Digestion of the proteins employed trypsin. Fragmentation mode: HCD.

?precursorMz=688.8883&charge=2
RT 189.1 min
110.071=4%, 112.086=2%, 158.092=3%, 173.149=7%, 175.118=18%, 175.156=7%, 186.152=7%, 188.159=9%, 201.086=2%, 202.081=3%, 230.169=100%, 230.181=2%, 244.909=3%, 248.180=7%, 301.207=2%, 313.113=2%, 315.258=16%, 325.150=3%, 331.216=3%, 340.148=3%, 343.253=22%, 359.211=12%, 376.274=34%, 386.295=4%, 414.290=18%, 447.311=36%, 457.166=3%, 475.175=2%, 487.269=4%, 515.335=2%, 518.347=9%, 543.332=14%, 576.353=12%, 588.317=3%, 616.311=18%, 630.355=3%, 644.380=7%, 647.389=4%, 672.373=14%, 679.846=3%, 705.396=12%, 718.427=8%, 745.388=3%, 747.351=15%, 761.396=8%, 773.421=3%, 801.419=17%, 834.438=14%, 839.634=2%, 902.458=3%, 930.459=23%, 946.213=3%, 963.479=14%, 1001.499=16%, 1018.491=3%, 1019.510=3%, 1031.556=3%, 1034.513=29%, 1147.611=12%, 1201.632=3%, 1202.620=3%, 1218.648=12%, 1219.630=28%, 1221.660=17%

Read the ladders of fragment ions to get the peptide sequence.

The neutral mass of the precursor (m/z 688.8883, 2+) is 1375.762 Da.

The y-ion series, read from the C-terminus, with a start of 19.018 (water plus a proton):
y1 376.274: +357.256 = K(+229.16)
y2 447.311: +71.037 = A
y3 576.353: +129.042 = E
y4 705.396: +129.043 = E
y5 834.438: +129.042 = E
y6 963.479: +129.041 = E
y7 1034.513: +71.034 = A
Final y -> MH+: 342.26 = L/I with the terminal +229.16

b ladder as read from the N-terminus, with a proton (1.007) as the base:
b1 343.253: +342.246 = L/I with the terminal +229.16
b2 414.290: +71.037 = A
b3 543.332: +129.042 = E
b4 672.373: +129.041 = E
b5 801.419: +129.046 = E
b6 930.459: +129.040 = E
b7 1001.499: +71.040 = A
MH+ minus water minus the last b ion: 357.26 = K(+229.16)

The matched sequence, [TMT6plex]-LAEEEEAK[TMT6plex], has a theoretical mass of 1375.760 Da. Telling L from I takes more than these masses.

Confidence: 0.99
Explained peaks: internal AE 201.086 | intact tag 230.169 | a1 315.258 | b1 343.253 | y1 376.274 | a2 386.295 | b2 414.290 | y2 447.311 | a3 515.335 | b3 543.332 | y3 576.353 | a4 644.380 | b4 672.373 | y4 705.396 | a5 773.421 | b5 801.419 | y5 834.438 | a6 902.458 | b6 930.459 | y6 963.479 | b7 1001.499 | y7 1034.513